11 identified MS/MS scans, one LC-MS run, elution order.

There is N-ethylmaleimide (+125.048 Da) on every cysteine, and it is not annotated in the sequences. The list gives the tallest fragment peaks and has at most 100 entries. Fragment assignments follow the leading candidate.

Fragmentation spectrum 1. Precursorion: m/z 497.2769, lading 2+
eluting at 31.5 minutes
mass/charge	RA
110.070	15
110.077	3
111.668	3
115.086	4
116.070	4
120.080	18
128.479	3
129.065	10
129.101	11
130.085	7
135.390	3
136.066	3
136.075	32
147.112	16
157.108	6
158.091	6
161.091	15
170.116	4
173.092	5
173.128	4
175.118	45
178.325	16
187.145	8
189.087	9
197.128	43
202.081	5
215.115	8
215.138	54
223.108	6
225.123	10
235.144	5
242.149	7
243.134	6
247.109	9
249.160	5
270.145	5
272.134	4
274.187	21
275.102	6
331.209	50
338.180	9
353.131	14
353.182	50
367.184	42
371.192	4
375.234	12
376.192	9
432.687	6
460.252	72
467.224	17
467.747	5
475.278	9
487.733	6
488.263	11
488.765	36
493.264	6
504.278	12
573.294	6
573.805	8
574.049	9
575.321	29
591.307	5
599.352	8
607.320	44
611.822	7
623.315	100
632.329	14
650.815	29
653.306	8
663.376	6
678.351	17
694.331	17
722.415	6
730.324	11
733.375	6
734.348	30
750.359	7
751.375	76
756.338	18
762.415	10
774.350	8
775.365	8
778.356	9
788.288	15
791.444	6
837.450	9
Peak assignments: y(1) 175.118 | y(6) 722.415 | y(7) 837.450 | b(2) 272.134 | b(5) 599.352 | b(6) 762.415 | y(1)-18 157.108 | y(1)-17 158.091 | y(2)-17 215.115 | prec-18^2 488.263 | prec-17^2 488.765 | imm Y 136.075
Candidates:
1. RDITLYGR 0.90

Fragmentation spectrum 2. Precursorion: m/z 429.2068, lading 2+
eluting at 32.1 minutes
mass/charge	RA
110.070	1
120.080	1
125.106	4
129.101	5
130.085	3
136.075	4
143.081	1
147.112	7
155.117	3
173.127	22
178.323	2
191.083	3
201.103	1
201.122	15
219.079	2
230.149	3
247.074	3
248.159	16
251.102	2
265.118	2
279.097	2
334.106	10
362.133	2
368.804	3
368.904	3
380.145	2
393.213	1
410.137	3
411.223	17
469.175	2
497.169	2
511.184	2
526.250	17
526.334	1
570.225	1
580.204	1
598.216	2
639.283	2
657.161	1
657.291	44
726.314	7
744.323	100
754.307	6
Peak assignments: y(1) 147.112 | y(2) 248.159 | y(3) 411.223 | y(4) 526.250 | y(5) 657.291 | y(6) 744.323 | b(2) 201.122 | y(1)-18 129.101 | y(1)-17 130.085 | y(2)-18 230.149 | y(3)-18 393.213 | y(5)-18 639.283 | y(6)-18 726.314 | a(2) 173.127 | int SM-28 191.083 | int SM 219.079 | int MD 247.074 | int DY-28 251.102 | int YT 265.118 | int DY 279.097 | int SMD 334.106 | int DYT-18 362.133 | int DYT 380.145 | int MDY 410.137 | int SMDY 497.169 | int MDYT 511.184 | imm Y 136.075
Candidates:
1. LSMDYTK 0.99

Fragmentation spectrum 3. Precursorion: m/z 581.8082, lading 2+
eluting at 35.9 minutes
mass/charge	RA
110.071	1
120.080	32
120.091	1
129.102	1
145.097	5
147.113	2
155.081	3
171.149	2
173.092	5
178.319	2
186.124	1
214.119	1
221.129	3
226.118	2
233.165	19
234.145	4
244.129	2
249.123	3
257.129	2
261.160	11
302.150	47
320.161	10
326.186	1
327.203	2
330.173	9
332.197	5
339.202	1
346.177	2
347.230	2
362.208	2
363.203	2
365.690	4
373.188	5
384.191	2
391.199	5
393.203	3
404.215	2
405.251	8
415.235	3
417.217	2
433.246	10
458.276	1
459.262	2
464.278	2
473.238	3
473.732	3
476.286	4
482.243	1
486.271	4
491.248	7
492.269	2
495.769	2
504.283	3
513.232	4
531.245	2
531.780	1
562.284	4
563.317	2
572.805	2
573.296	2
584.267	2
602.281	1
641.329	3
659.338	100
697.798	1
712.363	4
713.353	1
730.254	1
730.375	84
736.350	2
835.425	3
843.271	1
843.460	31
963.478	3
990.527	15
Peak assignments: y(1) 147.113 | y(3) 404.215 | y(4) 491.248 | y(5) 562.284 | y(6) 659.338 | y(6)^2 330.173 | y(7) 730.375 | y(7)^2 365.690 | y(8) 843.460 | y(9) 990.527 | y(9)^2 495.769 | b(2) 173.092 | b(3) 320.161 | b(4) 433.246 | b(5) 504.283 | y(1)-18 129.102 | y(4)-18 473.238 | y(6)-18 641.329 | y(7)-18 712.363 | y(7)-17 713.353 | b(2)-18 155.081 | b(3)-18 302.150 | b(4)-18 415.235 | b(5)-18 486.271 | a(2) 145.097 | a(4) 405.251 | a(5) 476.286 | prec-18^2 572.805 | prec-17^2 573.296 | int TF-28 221.129 | int FI-28 233.165 | int TF 249.123 | int FI 261.160 | int FIA 332.197 | int TFI 362.208 | int PASQ 384.191 | int PASQE 513.232 | imm F 120.080
Candidates:
1. ATFIAPASQEK 0.99

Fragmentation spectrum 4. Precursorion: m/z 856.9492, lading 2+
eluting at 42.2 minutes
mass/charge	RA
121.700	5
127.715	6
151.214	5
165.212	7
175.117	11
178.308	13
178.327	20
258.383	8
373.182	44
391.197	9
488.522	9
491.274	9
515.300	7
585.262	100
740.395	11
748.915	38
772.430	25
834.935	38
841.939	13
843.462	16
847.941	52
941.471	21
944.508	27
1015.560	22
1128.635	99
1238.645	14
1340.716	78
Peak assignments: y(1) 175.117 | y(8) 772.430 | y(9) 843.462 | y(10) 944.508 | y(11) 1015.560 | y(12) 1128.635 | y(14) 1340.716 | y(15)^2 748.915 | b(3) 373.182 | b(5) 585.262 | b(9) 941.471 | b(12) 1238.645 | y(15)-17^2 740.395 | prec-18^2 847.941
Candidates:
1. SERPDLATAPTVVSGGR 0.99

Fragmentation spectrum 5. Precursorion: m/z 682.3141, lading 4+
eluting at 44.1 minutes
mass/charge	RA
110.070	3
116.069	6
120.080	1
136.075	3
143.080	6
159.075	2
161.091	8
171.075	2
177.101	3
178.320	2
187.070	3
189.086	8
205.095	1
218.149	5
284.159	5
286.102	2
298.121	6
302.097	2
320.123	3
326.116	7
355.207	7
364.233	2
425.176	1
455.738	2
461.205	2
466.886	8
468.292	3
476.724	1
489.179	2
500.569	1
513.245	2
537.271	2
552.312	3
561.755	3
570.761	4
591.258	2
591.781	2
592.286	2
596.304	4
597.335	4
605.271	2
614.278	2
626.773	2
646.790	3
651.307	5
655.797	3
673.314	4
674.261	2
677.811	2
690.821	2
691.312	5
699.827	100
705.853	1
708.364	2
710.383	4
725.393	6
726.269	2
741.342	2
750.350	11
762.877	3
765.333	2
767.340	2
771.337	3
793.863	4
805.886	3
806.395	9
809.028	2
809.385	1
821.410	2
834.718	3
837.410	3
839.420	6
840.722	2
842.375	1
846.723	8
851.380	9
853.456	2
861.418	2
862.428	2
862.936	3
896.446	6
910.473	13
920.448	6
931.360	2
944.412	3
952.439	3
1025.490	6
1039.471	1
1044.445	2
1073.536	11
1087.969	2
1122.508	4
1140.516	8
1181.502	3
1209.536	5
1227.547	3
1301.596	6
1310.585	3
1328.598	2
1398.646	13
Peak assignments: y(2) 218.149 | y(3) 355.207 | y(4) 468.292 | y(5) 597.335 | y(6) 725.393 | y(7) 853.456 | y(8) 910.473 | y(8)^2 455.738 | y(9) 1073.536 | y(9)^2 537.271 | y(10) 1301.596 | y(11) 1398.646 | y(11)^2 699.827 | y(11)^3 466.886 | y(12)^2 750.350 | y(12)^3 500.569 | y(13)^2 793.863 | y(14)^2 851.380 | y(16)^2 944.412 | y(19)^2 1087.969 | y(20)^3 771.337 | y(21)^3 809.028 | y(22)^3 846.723 | b(2) 189.086 | b(5) 552.312 | b(7) 710.383 | b(8) 839.420 | b(9) 896.446 | b(10) 1025.490 | b(10)^2 513.245 | b(11) 1140.516 | b(11)^2 570.761 | b(12) 1227.547 | b(12)^2 614.278 | b(13) 1328.598 | y(6)-17 708.364 | y(11)-18^2 690.821 | y(11)-17^2 691.312 | y(12)-18^2 741.342 | y(14)-18^2 842.375 | b(2)-18 171.075 | b(3)-18 284.159 | b(8)-18 821.410 | b(11)-18 1122.508 | b(11)-18^2 561.755 | b(12)-18 1209.536 | b(12)-18^2 605.271 | b(13)-18 1310.585 | b(13)-18^2 655.797 | a(2) 161.091 | prec-18^4 677.811 | int GT 159.075 | int EG 187.070 | int PC-28 298.121 | int GED 302.097 | int PC 326.116 | int LIH 364.233 | int HGTE 425.176 | int PCY 489.179 | int PCYGQ 674.261 | imm H 110.070 | imm Y 136.075
Candidates:
1. STLIHGTEGEDSTPCYGQQEIHAK 0.99

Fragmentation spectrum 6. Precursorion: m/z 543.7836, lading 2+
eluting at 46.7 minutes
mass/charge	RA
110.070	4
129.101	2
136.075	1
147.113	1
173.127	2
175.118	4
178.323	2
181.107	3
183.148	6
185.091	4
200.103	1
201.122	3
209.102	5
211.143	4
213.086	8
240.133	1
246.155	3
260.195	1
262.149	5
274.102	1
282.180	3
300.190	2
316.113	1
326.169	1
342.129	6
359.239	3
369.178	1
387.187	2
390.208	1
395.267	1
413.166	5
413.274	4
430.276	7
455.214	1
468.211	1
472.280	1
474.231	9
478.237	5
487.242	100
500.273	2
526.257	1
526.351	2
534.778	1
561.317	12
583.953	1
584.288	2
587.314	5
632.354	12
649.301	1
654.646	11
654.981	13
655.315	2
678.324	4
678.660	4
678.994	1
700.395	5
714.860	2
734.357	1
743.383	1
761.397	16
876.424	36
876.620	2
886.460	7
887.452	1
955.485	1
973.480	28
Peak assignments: y(1) 175.118 | y(2) 246.155 | y(3) 359.239 | y(4) 430.276 | y(5) 561.317 | y(6) 632.354 | y(7) 761.397 | y(8) 876.424 | y(9) 973.480 | y(9)^2 487.242 | b(2) 211.143 | b(3) 326.169 | b(4) 455.214 | y(7)-18 743.383 | y(9)-18^2 478.237 | a(2) 183.148 | prec-18^2 534.778 | int PD-28 185.091 | int PD 213.086 | int DEA 316.113 | int PDE 342.129 | int PDEA 413.166
Candidates:
1. IPDEAMAIAR 0.99
Probably mixed in: LSGELLPDSR, charge 2, m/z 543.79; its peaks: b(2) 201.122 | y(2) 262.149 | b(4) 387.187 | y(4) 474.231 | b(5) 500.273 | y(5) 587.314 | y(6) 700.395 | y(8) 886.460

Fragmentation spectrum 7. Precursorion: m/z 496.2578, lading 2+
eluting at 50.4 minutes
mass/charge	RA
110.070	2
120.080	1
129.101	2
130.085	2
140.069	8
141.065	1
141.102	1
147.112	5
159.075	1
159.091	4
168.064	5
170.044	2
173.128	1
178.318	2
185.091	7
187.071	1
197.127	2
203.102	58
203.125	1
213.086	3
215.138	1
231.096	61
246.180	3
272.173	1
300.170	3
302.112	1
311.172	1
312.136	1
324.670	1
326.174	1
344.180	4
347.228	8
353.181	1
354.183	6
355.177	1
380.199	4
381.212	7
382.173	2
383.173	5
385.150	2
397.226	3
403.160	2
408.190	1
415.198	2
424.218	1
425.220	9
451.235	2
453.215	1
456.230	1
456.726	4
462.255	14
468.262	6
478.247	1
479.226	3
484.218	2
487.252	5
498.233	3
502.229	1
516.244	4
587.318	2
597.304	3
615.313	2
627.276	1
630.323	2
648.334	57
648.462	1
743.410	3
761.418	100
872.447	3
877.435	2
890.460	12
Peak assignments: y(1) 147.112 | y(2) 246.180 | y(3) 347.228 | y(4) 462.255 | y(5) 648.334 | y(5)^2 324.670 | y(6) 761.418 | y(6)^2 381.212 | y(7) 890.460 | b(2) 231.096 | b(3) 344.180 | y(1)-18 129.101 | y(1)-17 130.085 | y(5)-18 630.323 | y(6)-18 743.410 | y(7)-18 872.447 | b(2)-18 213.086 | b(3)-18 326.174 | b(5)-18 627.276 | a(2) 203.102 | prec-18^2 487.252 | int IW-28 272.173 | int IW 300.170 | int WD 302.112 | int WDT-18 385.150 | int WDT 403.160 | int IWD 415.198 | int WDTV 502.229 | int IWDT 516.244 | imm W 159.091
Candidates:
1. TEIWDTVK 0.99

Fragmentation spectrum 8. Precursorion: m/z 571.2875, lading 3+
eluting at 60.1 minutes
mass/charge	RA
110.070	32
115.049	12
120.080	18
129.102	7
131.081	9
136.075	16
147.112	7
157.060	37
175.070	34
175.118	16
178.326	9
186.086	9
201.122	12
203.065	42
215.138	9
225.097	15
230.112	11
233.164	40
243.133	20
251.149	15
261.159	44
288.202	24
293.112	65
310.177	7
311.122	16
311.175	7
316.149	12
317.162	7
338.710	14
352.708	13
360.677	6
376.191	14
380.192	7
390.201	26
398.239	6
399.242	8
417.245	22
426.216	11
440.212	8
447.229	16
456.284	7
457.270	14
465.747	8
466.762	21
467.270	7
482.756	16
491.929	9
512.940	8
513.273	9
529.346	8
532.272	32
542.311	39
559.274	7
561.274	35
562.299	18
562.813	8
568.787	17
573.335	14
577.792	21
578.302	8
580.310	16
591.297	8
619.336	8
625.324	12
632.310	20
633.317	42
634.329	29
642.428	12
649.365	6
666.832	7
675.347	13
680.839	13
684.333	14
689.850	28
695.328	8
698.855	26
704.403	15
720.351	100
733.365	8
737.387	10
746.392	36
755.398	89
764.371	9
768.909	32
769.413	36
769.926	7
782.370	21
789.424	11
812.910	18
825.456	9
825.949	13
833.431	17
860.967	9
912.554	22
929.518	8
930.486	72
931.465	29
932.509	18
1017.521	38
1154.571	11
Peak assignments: y(1) 175.118 | y(2) 288.202 | y(3) 417.245 | y(4) 532.272 | y(5) 633.317 | y(5)^2 317.162 | y(6) 720.351 | y(6)^2 360.677 | y(7) 833.431 | y(8) 930.486 | y(8)^2 465.747 | y(9) 1017.521 | y(10) 1154.571 | y(10)^2 577.792 | y(11)^2 634.329 | y(12)^2 698.855 | y(13)^2 755.398 | y(14)^2 812.910 | b(2) 203.065 | b(3) 316.149 | b(6) 695.328 | b(7) 782.370 | b(8)^2 440.212 | y(10)-18^2 568.787 | y(11)-18^2 625.324 | y(12)-18^2 689.850 | y(13)-18^2 746.392 | a(2) 175.070 | int LS 201.122 | int LE-28 215.138 | int HS 225.097 | int LE 243.133 | int IH 251.149 | int EIH 380.192 | imm H 110.070
Candidates:
1. SDLEIHSPLSTDELR 0.99

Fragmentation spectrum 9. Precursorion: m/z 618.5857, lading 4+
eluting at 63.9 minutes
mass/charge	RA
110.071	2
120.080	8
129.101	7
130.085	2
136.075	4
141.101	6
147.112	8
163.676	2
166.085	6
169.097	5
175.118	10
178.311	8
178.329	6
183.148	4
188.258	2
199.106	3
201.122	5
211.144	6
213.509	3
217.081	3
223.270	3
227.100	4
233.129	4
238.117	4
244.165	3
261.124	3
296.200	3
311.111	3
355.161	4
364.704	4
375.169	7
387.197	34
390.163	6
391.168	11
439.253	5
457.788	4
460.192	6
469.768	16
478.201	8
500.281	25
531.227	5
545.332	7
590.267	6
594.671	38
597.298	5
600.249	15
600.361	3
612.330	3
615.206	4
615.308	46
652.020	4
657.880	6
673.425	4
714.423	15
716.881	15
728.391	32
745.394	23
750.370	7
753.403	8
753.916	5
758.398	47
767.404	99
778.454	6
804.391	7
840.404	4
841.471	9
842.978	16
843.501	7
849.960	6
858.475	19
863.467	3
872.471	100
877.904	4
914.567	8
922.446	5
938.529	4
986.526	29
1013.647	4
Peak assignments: y(1) 175.118 | y(3) 387.197 | y(4) 500.281 | y(5) 615.308 | y(6) 728.391 | y(6)^2 364.704 | y(7) 841.471 | y(8) 938.529 | y(8)^2 469.768 | b(6) 750.370 | b(13)^2 716.881 | b(14)^2 767.404 | b(16)^2 872.471 | b(18)^2 986.526 | y(5)-18 597.298 | b(14)-18^2 758.398 | b(16)-18^2 863.467 | int PL-28 183.148 | int TP 199.106 | int PL 211.144 | int TD 217.081 | int PLID 439.253 | imm Y 136.075
Candidates:
1. IRTYTDTSGRPLATPLIDIPDR 0.90
Probably mixed in: APEQLDSVVAAVKPTSLK, charge 3, m/z 618.35; its peaks: y(1) 147.112 | b(2) 169.097 | y(5) 545.332 | y(6) 673.425 | b(8) 840.404 | y(9) 914.567

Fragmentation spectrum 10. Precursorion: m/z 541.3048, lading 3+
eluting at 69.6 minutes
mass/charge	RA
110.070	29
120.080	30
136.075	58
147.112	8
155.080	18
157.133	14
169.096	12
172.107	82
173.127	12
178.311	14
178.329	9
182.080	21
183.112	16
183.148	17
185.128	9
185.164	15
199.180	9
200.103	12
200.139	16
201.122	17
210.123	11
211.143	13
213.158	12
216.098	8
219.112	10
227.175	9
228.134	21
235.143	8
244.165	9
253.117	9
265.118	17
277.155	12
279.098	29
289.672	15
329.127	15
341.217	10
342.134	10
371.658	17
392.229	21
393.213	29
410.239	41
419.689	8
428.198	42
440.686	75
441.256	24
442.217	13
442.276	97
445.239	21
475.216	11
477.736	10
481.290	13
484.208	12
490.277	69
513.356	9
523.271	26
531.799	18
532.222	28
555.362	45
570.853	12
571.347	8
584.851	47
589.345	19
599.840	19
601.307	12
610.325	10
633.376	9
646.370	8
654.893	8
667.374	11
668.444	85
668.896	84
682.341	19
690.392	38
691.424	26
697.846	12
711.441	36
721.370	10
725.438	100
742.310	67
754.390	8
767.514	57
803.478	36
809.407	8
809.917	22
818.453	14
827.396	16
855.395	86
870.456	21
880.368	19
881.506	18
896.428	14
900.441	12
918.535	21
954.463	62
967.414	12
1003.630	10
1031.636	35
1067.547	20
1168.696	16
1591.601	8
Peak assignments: y(4) 442.276 | y(5) 555.362 | y(6) 668.444 | y(7) 767.514 | b(7) 742.310 | b(7)^2 371.658 | b(8) 855.395 | b(8)^2 428.198 | b(9) 954.463 | b(9)^2 477.736 | b(10) 1067.547 | y(13)-17^2 667.374 | b(8)-17^2 419.689 | a(8) 827.396
Candidates:
1. RDPDSNGLVILPIGR 0.90

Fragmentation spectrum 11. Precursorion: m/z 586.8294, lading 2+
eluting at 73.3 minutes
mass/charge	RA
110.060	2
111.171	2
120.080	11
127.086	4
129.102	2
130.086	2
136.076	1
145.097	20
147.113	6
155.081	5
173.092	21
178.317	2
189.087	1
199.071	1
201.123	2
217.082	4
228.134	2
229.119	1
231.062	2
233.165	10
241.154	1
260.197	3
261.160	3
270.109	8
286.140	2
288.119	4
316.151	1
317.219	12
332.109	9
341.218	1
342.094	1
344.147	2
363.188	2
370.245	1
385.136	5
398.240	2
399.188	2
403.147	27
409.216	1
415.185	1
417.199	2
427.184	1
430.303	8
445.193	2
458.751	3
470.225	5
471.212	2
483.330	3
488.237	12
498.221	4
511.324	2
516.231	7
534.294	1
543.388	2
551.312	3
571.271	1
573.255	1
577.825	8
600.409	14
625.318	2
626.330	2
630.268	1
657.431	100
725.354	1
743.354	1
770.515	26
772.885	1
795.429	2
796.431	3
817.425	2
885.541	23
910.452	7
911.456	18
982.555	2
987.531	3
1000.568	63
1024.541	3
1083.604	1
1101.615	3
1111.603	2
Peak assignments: y(1) 147.113 | y(2) 260.197 | y(3) 317.219 | y(4) 430.303 | y(5) 543.388 | y(6) 600.409 | y(7) 657.431 | y(8) 770.515 | y(9) 885.541 | y(10) 1000.568 | y(11) 1101.615 | y(11)^2 551.312 | b(2) 173.092 | b(3) 288.119 | b(4) 403.147 | b(5) 516.231 | b(6) 573.255 | b(7) 630.268 | b(8) 743.354 | y(1)-18 129.102 | y(1)-17 130.086 | y(10)-18 982.555 | y(11)-18 1083.604 | b(2)-18 155.081 | b(3)-18 270.109 | b(4)-18 385.136 | b(5)-18 498.221 | b(8)-18 725.354 | a(2) 145.097 | a(5) 488.237 | prec-18^2 577.825 | int TD-28 189.087 | int TD-18 199.071 | int DI-28 201.123 | int TD 217.082 | int IGG 228.134 | int DI 229.119 | int DD 231.062 | int DIG 286.140 | int TDD 332.109 | int IGGI 341.218 | int DDI 344.147 | int TDDI 445.193
Candidates:
1. ATDDIGGILGLK 0.99

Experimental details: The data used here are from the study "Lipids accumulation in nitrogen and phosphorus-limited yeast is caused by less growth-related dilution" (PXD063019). Species listed for the study: Yarrowia lipolytica and Rhodotorula toruloides. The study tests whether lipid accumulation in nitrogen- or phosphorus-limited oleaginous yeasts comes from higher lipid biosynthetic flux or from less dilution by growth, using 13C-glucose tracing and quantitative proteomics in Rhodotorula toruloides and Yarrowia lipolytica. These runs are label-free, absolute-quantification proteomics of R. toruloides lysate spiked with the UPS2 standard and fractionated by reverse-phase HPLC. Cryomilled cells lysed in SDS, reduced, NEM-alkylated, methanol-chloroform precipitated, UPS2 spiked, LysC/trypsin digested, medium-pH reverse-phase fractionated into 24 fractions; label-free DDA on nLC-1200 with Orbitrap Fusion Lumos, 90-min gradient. Conditions of this sample: strain: IFO0880; material: cells; method: label-free data-dependent acquisition, Orbitrap Fusion Lumos. Proteins were cut into peptides with trypsin. These are HCD spectra.